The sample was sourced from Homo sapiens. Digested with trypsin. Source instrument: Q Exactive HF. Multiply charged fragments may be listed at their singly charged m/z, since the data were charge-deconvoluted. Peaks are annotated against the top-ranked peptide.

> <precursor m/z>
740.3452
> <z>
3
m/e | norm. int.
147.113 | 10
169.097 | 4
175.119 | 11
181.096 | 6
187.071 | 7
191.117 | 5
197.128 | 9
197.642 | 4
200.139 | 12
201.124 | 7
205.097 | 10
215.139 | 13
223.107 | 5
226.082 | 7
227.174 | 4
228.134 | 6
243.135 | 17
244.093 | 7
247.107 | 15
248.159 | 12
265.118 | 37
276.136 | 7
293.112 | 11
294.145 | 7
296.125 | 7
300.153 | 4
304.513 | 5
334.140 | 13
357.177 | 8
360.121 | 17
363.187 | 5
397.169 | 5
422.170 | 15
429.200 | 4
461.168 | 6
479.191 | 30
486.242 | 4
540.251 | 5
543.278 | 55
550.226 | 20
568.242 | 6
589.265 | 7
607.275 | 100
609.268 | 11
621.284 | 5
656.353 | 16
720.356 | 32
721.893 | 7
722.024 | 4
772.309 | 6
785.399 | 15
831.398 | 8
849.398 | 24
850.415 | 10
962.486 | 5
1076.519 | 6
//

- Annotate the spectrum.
  - y1, 147.113
- y2, 248.159
- y3, 363.187
- y5, 607.275
- y6, 720.356
- y7, 849.398
- y8, 962.486
- y9, 1076.519
- b2, 293.112
- b5, 568.242
- y5-CH4SO, 543.278
- y5-H2O, 589.265
- y7-CH4SO, 785.399
- y7-H2O, 831.398
- b3-H2O, 422.170
- b4-H2O, 479.191
- b5-H2O, 550.226
- a2, 265.118
- internal GE, 187.071
- internal NI-CO, 200.139
- internal FG, 205.097
- internal EI-CO, 215.139
- internal EN-H2O, 226.082
- internal NI, 228.134
- internal EI, 243.135
- internal EN, 244.093
- internal FGA, 276.136
- internal GEI, 300.153
- internal FGE, 334.140
- internal IEN, 357.177
- internal PM(ox)D, 360.121
- internal GEIE, 429.200
- internal PM(ox)DT, 461.168

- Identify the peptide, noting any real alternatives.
  EYFGAFGEIENIELPM(ox)DTK
Estimated confidence: 0.99

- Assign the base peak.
  The m/z 607.275 peak is y5, meaning the last 5 residues (PMDTK), charge 1+.

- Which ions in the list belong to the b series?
  b2 and b5.